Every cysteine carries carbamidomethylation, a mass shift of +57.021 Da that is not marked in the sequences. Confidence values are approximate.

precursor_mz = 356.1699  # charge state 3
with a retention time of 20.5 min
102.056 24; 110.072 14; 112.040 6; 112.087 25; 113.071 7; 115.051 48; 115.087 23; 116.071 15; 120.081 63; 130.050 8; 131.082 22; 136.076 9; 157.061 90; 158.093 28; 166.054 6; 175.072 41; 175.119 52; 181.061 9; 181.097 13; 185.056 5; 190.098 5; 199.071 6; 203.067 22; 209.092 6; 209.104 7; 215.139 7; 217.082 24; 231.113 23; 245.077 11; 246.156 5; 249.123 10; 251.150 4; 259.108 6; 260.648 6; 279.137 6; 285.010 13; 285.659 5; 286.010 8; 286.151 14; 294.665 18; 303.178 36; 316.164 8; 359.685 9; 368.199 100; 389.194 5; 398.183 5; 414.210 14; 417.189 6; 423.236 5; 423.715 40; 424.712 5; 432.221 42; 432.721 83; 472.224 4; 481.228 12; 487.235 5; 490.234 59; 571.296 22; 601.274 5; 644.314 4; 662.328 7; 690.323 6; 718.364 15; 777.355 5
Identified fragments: 175.12 (y1), 246.16 (y2), 303.18 (y3), 432.22 (y4), 294.67 (y5++), 368.20 (y6++), 432.72 (y7++), 490.23 (y8++), 203.07 (b2), 158.09 (y1-NH3), 286.15 (y3-NH3), 414.21 (y4-H2O), 571.30 (y5-NH3), 285.66 (y5-H2O++), 718.36 (y6-NH3), 359.69 (y6-NH3++), 423.72 (y7-H2O++), 481.23 (y8-H2O++), 185.06 (b2-H2O), 175.07 (a2), 217.08 (internal-DE-CO), 245.08 (internal-DE), 102.06 (imm E), 112.09 (imm R-NH3), 120.08 (imm F)
Assignment: SDEFREGAR (0.99)
Theoretical neutral mass: 1065.4839 Da
Precursor mass error: +3.7 ppm
Matched intensity: 63%
Precursor neutral mass: 1065.488 Da
Order not shown by the fragments: none

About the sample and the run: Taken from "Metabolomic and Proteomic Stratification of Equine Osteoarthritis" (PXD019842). The sample material stems from Equus caballus. Experimental condition: material: synovial fluid; extract: ProteoMiner depleted. Proteolytic enzyme: trypsin. Recorded on Q Exactive.